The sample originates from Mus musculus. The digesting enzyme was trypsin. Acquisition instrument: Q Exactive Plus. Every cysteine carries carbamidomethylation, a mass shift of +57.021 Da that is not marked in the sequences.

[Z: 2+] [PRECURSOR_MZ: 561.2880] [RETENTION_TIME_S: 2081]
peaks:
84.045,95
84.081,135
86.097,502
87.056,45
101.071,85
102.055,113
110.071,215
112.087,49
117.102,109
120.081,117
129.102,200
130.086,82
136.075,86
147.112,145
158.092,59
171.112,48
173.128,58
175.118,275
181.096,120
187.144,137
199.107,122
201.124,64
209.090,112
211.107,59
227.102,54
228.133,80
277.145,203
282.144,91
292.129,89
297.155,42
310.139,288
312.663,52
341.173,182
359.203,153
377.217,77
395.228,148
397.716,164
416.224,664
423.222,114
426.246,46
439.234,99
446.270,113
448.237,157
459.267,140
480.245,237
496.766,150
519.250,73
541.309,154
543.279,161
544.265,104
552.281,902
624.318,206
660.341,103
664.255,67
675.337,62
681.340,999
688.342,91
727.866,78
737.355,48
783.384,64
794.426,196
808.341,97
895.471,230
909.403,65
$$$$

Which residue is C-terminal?
It is arginine (R).

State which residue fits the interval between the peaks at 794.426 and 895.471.
A residue mass of 101.048, that of threonine (T), matches the observed gap of 101.045.

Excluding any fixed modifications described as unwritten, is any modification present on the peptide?
Nope.

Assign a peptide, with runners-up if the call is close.
EPTLGAHGPSR (prob. 99%)

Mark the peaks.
[(84.045, "Imm-E-H2O"), (86.097, "Imm-L/I"), (102.055, "a1+"), (110.071, "Imm-H"), (112.087, "Imm-R-NH3"), (158.092, "y1-NH3+"), (171.112, "int LG"), (175.118, "y1+"), (199.107, "a2+"), (209.090, "b2-H2O+"), (227.102, "b2+"), (277.145, "y5++"), (310.139, "b3-H2O+"), (312.663, "y6++"), (341.173, "y7++"), (359.203, "y3+"), (397.716, "y8++"), (416.224, "y4+"), (423.222, "b4-H2O+"), (439.234, "y9-H2O++"), (448.237, "y9++"), (480.245, "b5-H2O+"), (496.766, "y10++"), (552.281, "prec-H2O++"), (624.318, "y6+"), (681.340, "y7+"), (688.342, "b7-H2O+"), (794.426, "y8+"), (895.471, "y9+")]

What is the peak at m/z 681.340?
m/z: 681.340 | Ion: y7+ | Description: the last 7 residues (GAHGPSR), charge 1+

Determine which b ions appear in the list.
b2.

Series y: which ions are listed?
y1, y3, y4, y5, y6, y7, y8, y9 and y10.

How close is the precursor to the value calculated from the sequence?
The deviation from the calculated m/z of 561.2885 is -1.0 ppm.